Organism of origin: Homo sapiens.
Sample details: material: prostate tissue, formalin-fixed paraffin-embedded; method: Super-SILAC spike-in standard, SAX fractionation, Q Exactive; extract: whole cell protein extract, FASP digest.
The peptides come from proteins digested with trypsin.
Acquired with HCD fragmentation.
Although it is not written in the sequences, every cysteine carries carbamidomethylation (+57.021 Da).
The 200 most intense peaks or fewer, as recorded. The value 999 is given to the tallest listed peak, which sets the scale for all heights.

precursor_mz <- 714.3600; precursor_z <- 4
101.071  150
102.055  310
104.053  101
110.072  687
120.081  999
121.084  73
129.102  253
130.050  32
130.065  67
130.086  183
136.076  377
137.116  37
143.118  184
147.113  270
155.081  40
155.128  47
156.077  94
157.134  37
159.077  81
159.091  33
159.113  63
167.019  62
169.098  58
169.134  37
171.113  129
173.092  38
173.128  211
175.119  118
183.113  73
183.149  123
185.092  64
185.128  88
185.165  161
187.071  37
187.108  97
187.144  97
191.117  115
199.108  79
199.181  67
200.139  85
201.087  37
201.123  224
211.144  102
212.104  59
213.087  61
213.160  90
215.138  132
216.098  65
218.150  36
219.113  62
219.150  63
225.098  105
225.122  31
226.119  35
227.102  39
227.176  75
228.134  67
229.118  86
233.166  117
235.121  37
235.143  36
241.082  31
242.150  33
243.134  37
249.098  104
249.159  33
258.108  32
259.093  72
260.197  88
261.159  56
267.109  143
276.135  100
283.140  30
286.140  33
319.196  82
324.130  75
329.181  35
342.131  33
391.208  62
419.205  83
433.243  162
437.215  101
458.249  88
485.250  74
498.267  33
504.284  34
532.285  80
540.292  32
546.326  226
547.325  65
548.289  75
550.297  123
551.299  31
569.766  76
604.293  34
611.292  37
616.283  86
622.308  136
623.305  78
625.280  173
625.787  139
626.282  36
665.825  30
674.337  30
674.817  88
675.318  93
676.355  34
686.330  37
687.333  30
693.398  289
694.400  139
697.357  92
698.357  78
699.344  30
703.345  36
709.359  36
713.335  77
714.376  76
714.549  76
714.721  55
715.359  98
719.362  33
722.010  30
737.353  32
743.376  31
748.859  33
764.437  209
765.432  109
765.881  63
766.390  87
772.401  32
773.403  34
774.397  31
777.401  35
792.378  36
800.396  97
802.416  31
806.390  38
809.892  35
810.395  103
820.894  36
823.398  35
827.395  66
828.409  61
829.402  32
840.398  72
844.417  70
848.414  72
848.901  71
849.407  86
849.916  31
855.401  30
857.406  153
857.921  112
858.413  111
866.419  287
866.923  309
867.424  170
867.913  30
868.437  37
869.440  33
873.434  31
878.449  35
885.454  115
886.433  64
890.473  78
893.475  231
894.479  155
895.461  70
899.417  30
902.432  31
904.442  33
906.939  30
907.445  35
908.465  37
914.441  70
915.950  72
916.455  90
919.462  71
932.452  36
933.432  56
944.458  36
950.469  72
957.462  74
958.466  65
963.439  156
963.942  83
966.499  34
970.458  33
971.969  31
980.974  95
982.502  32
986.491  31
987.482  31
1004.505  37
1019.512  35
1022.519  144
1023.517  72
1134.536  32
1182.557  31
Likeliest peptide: EHGLIFM(ox)ETSAKTASNVEEAFINTAK - highly likely
Mods: oxidation on M7 | Elemental formula: C124H196N32O43S | Precursor error: +8.9 ppm | Explained intensity: 42% | Bonds covered: 16 of 25 | Protein's organism: Homo sapiens | Order taken from the database: E1-H2, E8-S15, N16-V17
Annotated peaks: 102.055 is a(1), 104.053 is imm. M, 110.072 is imm. H, 120.081 is imm. F, 121.084 is imm. F 13C, 129.102 is y(1)-H2O, 130.086 is y(1)-NH3, 143.118 is internal-GL-CO, 147.113 is y(1), 155.081 is internal-TA-H2O, 159.077 is internal-SA, 171.113 is internal-GL, 173.092 is internal-TA, 199.181 is internal-LI-CO, 200.139 is y(2)-H2O, 201.087 is internal-EA, 201.123 is y(2)-NH3, 216.098 is internal-NT, 218.150 is y(2), 219.113 is b(4)^2, 227.176 is internal-LI, 228.134 is internal-IN, 229.118 is internal-VE, 233.166 is internal-IF-CO, 241.082 is internal-EE-H2O, 249.098 is b(2)-H2O, 259.093 is internal-EE, 261.159 is internal-IF, 267.109 is b(2), 319.196 is y(3), 324.130 is b(3), 329.181 is internal-INT, 419.205 is b(4)-H2O, 433.243 is y(4), 437.215 is b(4), 532.285 is b(5)-H2O, 546.326 is y(5), 547.325 is y(5) 13C, 550.297 is b(5), 551.299 is b(5) 13C, 676.355 is y(6)-NH3, 693.398 is y(6), 694.400 is y(6) 13C, 697.357 is b(6), 698.357 is p-CH4SO^4, 764.437 is y(7), 810.395 is b(15)^2, 844.417 is b(7), 893.475 is y(8), 894.479 is y(8) 13C, 1004.505 is y(9)-H2O, 1022.519 is y(9), 1023.517 is y(9) 13C